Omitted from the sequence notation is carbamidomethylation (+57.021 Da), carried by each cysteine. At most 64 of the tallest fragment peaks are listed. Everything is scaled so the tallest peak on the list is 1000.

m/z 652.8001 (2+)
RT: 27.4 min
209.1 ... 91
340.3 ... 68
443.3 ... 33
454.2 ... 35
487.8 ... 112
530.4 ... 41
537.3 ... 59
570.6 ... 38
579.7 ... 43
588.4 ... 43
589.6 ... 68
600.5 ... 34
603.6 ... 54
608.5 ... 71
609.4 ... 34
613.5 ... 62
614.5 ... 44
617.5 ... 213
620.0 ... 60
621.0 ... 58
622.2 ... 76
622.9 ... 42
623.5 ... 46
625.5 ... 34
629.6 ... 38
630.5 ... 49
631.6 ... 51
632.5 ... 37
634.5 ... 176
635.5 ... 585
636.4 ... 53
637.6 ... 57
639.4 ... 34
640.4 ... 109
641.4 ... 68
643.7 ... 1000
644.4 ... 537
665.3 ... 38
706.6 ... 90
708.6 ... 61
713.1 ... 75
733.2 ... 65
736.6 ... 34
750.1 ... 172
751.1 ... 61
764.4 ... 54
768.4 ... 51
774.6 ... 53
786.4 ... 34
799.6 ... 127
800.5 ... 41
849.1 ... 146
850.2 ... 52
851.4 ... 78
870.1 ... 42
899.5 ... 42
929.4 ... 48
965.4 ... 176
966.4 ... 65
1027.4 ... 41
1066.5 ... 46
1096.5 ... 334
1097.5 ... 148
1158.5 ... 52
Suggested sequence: AHMNSVQMQMK
Posterior probability: 99%
Next best: none
Formula: C52H89N17O16S3; Calculated monoisotopic mass: 1303.5835 Da; Precursor mass error: +1.6 ppm; Matched intensity: 41%
Assigned peaks: precursor-H2O^2 at 643.7 | y9 at 1096.5 | y10^2 at 617.5 | y8 at 965.4 | y9+i at 1097.5 | b6 at 640.4 | b2 at 209.1 | y7 at 851.4 | b3 at 340.3 | y8+i at 966.4 | y4 at 537.3 | y6 at 764.4 | b10 at 1158.5 | b7 at 768.4 | b8 at 899.5 | b9 at 1027.4 | y5 at 665.3 | b4 at 454.2

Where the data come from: This one is from Magallana gigas. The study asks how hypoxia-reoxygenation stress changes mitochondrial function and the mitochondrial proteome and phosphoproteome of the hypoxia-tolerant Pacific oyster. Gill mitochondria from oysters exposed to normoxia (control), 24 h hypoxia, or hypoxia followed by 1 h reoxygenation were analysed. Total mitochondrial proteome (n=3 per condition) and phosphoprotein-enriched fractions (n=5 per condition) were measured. Sample conditions: material: gill mitochondria; extract: phosphoprotein-enriched mitochondrial proteins. Protein digestion was performed with trypsin. Fragmentation used: CID. Fragment masses are of low resolution, good to about 0.5 m/z.